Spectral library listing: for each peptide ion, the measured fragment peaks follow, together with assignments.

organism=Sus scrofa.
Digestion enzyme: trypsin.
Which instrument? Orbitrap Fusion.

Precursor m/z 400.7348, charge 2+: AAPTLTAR
112.09 2 <Imm-R-NH3>,
115.09 21 <a2>,
116.07 2,
129.10 4,
130.09 2,
136.08 2,
143.08 9 <b2>,
147.11 2,
158.09 4 <y1-NH3>,
171.11 25 <internal PT-CO>,
173.09 2 <internal TA>,
175.12 18 <y1>,
181.10 8 <internal PT-H2O>,
187.15 3 <internal TL-CO>,
197.13 2 <internal TL-H2O>,
199.11 15 <internal PT>,
215.14 2 <internal TL>,
229.13 3 <y2-NH3>,
246.16 4 <y2>,
272.17 2 <y5-H2O(2+)>,
294.18 4,
320.69 3 <y6-H2O(2+)>,
329.70 30 <y6(2+)>,
347.21 21 <y3>,
385.22 2,
392.23 3,
416.26 4,
442.28 2 <y4-H2O>,
443.27 2 <y4-NH3>,
460.29 62 <y4>,
517.31 5,
543.33 7 <y5-H2O>,
544.32 3,
561.34 100 <y5>,
571.32 16,
614.36 2,
640.38 5 <y6-H2O>,
641.37 4,
644.37 2,
658.39 40 <y6>
Chance of being right: 99%